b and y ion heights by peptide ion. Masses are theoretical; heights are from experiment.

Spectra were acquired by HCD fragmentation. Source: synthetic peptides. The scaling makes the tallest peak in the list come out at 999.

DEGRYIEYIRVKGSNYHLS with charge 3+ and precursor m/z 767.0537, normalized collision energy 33
106.050 83 y1
110.071 999 H immonium
219.134 142 y2
245.077 110 b2
356.193 211 y3
458.199 44 b4
648.323 150 b10^2
833.931 74 b14^2
863.389 148 b7
890.952 261 b15^2
972.484 513 b16^2
1041.014 113 b17^2

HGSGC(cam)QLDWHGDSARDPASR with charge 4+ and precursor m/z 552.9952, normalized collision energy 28
175.119 62 y1
195.088 203 b2
250.090 46 b5^2
282.120 42 b3
314.119 120 b6^2
339.141 49 b4
370.661 34 b7^2
390.187 330 y11^3
428.174 42 b8^2
430.241 621 y4
452.213 999 y12^3
490.555 213 y13^3
499.172 138 b5
516.247 594 y10^2
528.250 96 y14^3
555.571 50 b15^3
584.776 659 y11^2
589.743 103 b10^2
593.913 372 b16^3
627.230 404 b6
643.287 117 y17^3
672.298 217 y18^3
675.768 156 b12^2
677.816 356 y12^2
691.305 386 y19^3
735.329 759 y13^2
740.314 118 b7
791.871 147 y14^2
855.341 479 b8
855.901 59 y15^2
1041.421 113 b9

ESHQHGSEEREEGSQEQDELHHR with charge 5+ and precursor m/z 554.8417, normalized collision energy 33
156.593 49 y2^2
175.119 605 y1
217.082 95 b2
225.122 505 y3^2
281.664 294 y4^2
310.133 110 b5^2
312.178 839 y2
338.644 99 b6^2
346.185 188 y5^2
403.699 130 y6^2
449.237 999 y3
467.728 196 y7^2
527.217 262 b14^3
532.249 354 y8^2
562.321 401 y4
569.903 114 b15^3
626.949 178 y15^3
639.795 305 y10^2
668.305 85 y11^2
669.963 118 y16^3
691.363 307 y5
698.974 136 y17^3
717.981 413 y18^3
763.667 139 y19^3
790.322 236 b14^2
806.390 468 y6
854.351 151 b15^2
918.873 85 b16^2
934.449 94 y7
1040.415 94 b18^2
1063.492 89 y8

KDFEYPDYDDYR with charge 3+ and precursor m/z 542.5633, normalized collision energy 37
175.119 130 y1
244.129 184 b2
338.182 999 y2
391.198 67 b3
453.209 210 y3
472.193 55 y7^2
520.240 159 b4
568.236 250 y4
683.304 234 b5
731.299 337 y5
846.326 327 y6
895.383 82 b7
943.379 150 y7

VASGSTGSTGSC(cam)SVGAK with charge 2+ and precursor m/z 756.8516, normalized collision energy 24
147.113 128 y1
171.113 240 b2
258.145 127 b3
275.171 500 y3
315.166 75 b4
402.198 144 b5
461.272 102 y5
503.246 116 b6
556.256 59 y12^2
560.267 78 b7
621.302 70 y6
628.283 196 y14^2
647.299 76 b8
671.799 999 y15^2
707.317 362 y16^2
708.334 134 y7
748.347 686 b9
765.356 521 y8
866.404 484 y9
953.436 432 y10
1010.457 976 y11
1052.431 76 b12
1111.505 480 y12
1198.537 197 y13
1238.532 67 b14
1255.558 171 y14
1342.590 257 y15

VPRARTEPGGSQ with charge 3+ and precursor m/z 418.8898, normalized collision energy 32
147.076 247 y1
234.108 48 y2
290.688 31 b5^2
341.211 35 b6^2
353.230 22 b3
405.733 601 b7^2
454.259 45 b8^2
482.770 477 b9^2
511.281 999 b10^2
554.797 594 b11^2
580.368 17 b5

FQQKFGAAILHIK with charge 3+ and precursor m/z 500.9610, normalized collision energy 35
147.113 999 y1
260.197 402 y2
276.134 436 b2
312.216 106 y5^2
347.734 82 y6^2
368.692 49 b6^2
397.256 483 y3
439.730 74 b8^2
510.340 567 y4
532.288 84 b4
549.345 122 y10^2
613.374 88 y11^2
621.343 121 b11^2
623.424 294 y5
679.356 105 b5
694.461 349 y6
822.520 237 y8
878.452 109 b8
969.588 279 y9
991.536 70 b9

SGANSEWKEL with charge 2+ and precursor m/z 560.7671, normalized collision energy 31
132.102 359 y1
145.061 999 b2
216.098 525 b3
261.145 85 y2
330.141 254 b4
389.239 660 y3
396.200 9 y6^2
417.173 109 b5
430.698 10 b8^2
453.222 23 y7^2
488.740 8 y8^2
495.220 47 b9^2
546.215 91 b6
575.319 485 y4
704.361 201 y5
732.295 116 b7
791.393 422 y6
860.390 70 b8
905.436 356 y7
976.473 90 y8
989.432 225 b9
1033.495 56 y9

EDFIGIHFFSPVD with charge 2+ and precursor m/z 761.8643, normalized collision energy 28
134.045 87 y1
233.113 87 y2
245.077 351 b2
330.166 999 y3
392.145 485 b3
417.198 297 y4
505.229 61 b4
562.251 60 b5
597.285 57 b10^2
645.811 237 b11^2
675.335 43 b6
695.346 50 b12^2
711.335 24 y6
812.394 117 b7
848.394 146 y7
959.462 131 b8
961.478 47 y8
1018.499 352 y9
1106.531 251 b9
1131.583 114 y10
1193.563 700 b10
1278.652 50 y11
1389.684 32 b12

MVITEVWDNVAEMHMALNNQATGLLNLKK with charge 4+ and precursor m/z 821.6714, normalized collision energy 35
147.113 107 y1
231.116 999 b2
275.208 186 y2
296.196 77 y8^3
388.292 108 y3
443.790 25 y8^2
445.248 81 b4
502.335 199 y4
574.291 69 b5
615.419 165 y5
673.359 41 b6
728.503 36 y6
785.524 281 y7
859.438 19 b7
883.491 88 y16^2
886.572 365 y8
949.011 55 y17^2
957.609 288 y9
974.465 23 b8
1049.051 91 y19^2
1098.585 29 y20^2
1199.711 94 y11
1213.120 70 y22^2
1306.160 33 y23^2
1313.754 88 y12
1355.694 25 y24^2
1426.838 52 y13
1497.875 81 y14
1628.915 47 y15
1765.974 34 y16

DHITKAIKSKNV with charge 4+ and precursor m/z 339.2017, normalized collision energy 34
118.086 72 y1
199.111 17 b5^3
224.132 4 y4^2
230.150 50 y6^3
232.129 55 y2
253.093 999 b2
288.179 29 y5^2
298.164 6 b5^2
303.184 7 b8^3
332.194 7 b9^3
333.682 68 b6^2
344.721 24 y6^2
360.224 46 y3
366.177 322 b3
374.893 68 b10^3
380.240 40 y7^2
390.224 24 b7^2
412.907 50 b11^3
444.287 10 y8^2
447.256 92 y4
454.272 9 b8^2
467.225 96 b4
494.811 15 y9^2
497.788 16 b9^2
561.835 17 b10^2
575.351 91 y5
595.320 40 b5
666.357 57 b6
688.435 10 y6
759.472 16 y7
779.441 12 b7

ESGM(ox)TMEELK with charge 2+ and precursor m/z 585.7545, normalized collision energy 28
147.113 717 y1
217.082 111 b2
260.197 408 y2
389.239 118 y3
518.282 430 y4
521.233 69 y9^2
649.323 629 y5
750.370 999 y6
954.427 359 y8
1041.459 69 y9